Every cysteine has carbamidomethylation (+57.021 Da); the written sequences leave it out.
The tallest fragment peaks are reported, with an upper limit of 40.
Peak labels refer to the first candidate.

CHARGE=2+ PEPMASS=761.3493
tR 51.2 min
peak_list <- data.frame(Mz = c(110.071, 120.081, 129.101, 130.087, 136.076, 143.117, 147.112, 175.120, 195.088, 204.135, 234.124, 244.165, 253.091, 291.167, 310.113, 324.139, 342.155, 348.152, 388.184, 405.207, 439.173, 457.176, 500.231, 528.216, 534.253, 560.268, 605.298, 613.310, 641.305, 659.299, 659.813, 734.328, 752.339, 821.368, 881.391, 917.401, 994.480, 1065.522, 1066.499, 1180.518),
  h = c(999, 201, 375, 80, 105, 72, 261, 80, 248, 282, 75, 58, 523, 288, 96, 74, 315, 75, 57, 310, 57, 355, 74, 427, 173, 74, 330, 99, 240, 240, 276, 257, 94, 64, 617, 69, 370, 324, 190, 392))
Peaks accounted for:
| m/z | ion |
|---|---|
| 110.071 | imm. H |
| 881.391 | y8 |
| 253.091 | int. HD |
| 528.216 | b5 |
| 129.101 | y1-18 |
| 994.480 | y9 |
| 457.176 | b4 |
| 605.298 | y6 |
| 1065.522 | y10 |
| 342.155 | b3 |
| 405.207 | y4 |
| 291.167 | y3 |
| 204.135 | y2 |
| 147.112 | y1 |
| 734.328 | y7 |
| 195.088 | int. GH |
| 641.305 | b6 |
| 659.299 | y12^2+ |
| 120.081 | imm. F |
| 534.253 | y5 |
| 613.310 | a6 |
| 310.113 | int. GHD |
| 752.339 | precursor-18^2+ |
| 130.087 | y1-17 |
| 348.152 | int. FEA |
| 917.401 | b8 |
| 388.184 | y4-17 |
| 439.173 | b4-18 |
Best candidate: FGHDAIFEAENSGK - confident, 99%
Modifications: none
Elemental formula: C67H96N18O23
Calculated mass: 1520.6896 Da
Precursor mass error: -3.6 ppm
Backbone bonds with an ion: 12 of 13
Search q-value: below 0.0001
Taxon: Saccharomyces cerevisiae
Measured neutral mass: 1520.684 Da
Residues whose order the peaks leave open: F1-G2

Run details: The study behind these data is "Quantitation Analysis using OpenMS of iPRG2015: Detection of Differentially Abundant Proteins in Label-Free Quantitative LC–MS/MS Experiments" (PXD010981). The sample analysed here came from Saccharomyces cerevisiae. Recorded for this sample: strain: S288c (ATCC 204508); material: tryptic digest of whole cells with spiked-in protein digests; spike-in mixture: sample 1. Enzyme used for proteolysis: trypsin. Mass spectrometer Q Exactive, fragmentation HCD.